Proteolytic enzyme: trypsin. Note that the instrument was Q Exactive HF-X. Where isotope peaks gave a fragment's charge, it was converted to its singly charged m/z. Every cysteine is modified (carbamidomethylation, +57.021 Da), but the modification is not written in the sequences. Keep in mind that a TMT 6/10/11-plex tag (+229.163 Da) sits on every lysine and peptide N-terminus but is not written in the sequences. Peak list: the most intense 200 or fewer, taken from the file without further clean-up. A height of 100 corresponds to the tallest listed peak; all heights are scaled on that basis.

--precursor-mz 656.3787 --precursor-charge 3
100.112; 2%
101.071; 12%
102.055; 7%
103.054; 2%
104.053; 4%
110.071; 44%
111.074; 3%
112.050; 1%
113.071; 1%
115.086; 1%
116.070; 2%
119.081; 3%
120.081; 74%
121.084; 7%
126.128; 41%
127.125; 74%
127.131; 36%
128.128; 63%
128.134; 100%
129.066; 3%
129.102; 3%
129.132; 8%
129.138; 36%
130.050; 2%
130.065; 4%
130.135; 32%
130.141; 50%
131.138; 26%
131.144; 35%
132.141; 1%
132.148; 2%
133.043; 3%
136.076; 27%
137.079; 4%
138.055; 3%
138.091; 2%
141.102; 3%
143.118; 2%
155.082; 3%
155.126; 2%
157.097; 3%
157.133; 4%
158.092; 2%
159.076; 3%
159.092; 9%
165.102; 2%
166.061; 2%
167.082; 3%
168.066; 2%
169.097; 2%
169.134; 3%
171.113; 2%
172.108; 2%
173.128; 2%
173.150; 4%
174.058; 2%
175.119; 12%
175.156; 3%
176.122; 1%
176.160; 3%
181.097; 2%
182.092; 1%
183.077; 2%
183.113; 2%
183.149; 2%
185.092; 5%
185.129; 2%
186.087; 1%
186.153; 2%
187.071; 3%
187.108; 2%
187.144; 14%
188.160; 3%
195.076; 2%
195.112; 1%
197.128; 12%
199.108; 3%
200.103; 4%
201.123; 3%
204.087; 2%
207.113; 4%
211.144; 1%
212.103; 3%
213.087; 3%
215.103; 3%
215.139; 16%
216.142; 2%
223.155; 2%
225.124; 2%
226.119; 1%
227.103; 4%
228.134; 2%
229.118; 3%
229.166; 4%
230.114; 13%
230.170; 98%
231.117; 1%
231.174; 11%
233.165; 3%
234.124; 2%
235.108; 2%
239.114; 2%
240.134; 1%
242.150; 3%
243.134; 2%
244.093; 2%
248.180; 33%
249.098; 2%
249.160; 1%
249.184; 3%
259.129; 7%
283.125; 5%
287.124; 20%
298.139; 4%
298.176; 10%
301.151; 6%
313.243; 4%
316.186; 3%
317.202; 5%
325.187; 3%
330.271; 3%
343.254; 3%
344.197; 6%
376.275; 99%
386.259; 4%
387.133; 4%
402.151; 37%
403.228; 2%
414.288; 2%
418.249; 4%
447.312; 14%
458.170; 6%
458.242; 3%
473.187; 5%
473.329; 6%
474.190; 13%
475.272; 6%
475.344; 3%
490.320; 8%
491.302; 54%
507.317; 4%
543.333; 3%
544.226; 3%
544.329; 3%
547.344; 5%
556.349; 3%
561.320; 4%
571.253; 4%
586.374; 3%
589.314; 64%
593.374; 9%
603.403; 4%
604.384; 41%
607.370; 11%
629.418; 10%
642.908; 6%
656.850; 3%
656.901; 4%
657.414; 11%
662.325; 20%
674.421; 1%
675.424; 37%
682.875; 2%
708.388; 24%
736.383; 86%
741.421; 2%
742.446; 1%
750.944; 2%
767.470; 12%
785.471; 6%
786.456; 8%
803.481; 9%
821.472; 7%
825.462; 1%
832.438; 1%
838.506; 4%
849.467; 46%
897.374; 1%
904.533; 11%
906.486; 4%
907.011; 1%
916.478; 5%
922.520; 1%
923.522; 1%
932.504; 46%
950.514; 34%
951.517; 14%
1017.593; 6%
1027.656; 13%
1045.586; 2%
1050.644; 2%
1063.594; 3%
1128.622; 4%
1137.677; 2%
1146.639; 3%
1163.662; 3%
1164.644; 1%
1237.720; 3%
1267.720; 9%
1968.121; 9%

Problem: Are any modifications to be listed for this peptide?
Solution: No modification to report.

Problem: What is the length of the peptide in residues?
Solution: Residue count: 14.

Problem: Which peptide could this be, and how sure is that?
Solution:
1. STGNFLTLTQAIDK (almost certain, 99%)

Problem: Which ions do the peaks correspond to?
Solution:
y1: 376.275
y2: 491.302
y3: 604.384
y4: 675.424
y5: 803.481
y6: 904.533
b1: 317.202
b2: 418.249
b3: 475.272
b4: 589.314
b5: 736.383
b6: 849.467
b7: 950.514
b8: 1063.594
b9: 1164.644
y3-18: 586.374
y4-18: 657.414
y5-18: 785.471
y5-17: 786.456
y9-18^2: 607.370
b6-17: 832.438
b7-18: 932.504
b8-18: 1045.586
b9-18: 1146.639
a4: 561.320
a5: 708.388
a6: 821.472
a7: 922.520
int. AI-28: 157.133
int. TG: 159.076
int. QA-28: 172.108
int. AI: 185.129
int. LT-28: 187.144
int. LT-18: 197.128
int. QA: 200.103
int. ID-28: 201.123
int. TQ-18: 212.103
int. LT: 215.139
int. ID: 229.118
int. TQ: 230.114
int. TLT-18: 298.176
int. TQA: 301.151
int. TLT: 316.186
immonium Q: 101.071
immonium F: 120.081
intact tag: 230.170
reporter ion: 126.128
reporter ion: 127.125
reporter ion: 127.131
reporter ion: 128.128
reporter ion: 128.134
reporter ion: 129.132
reporter ion: 129.138
reporter ion: 130.135
reporter ion: 130.141
reporter ion: 131.138
reporter ion: 131.144
immonium F 13C: 121.084
reporter ion 13C: 132.141
reporter ion 13C: 132.148
int. LT 13C: 216.142
int. TQ 13C: 231.117
intact tag 13C: 231.174
a7 13C: 923.522
b7 13C: 951.517

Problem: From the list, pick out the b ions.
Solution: b1, b2, b3, b4, b5, b6, b7, b8 and b9.

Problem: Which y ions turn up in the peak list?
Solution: y1, y2, y3, y4, y5 and y6.

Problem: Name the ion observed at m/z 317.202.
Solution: m/z 317.202 corresponds to b1, i.e. the first residue (S), charge 1+.

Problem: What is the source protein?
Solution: Leucine--tRNA ligase, cytoplasmic (LARS1, Q9P2J5), residues 720 to 733.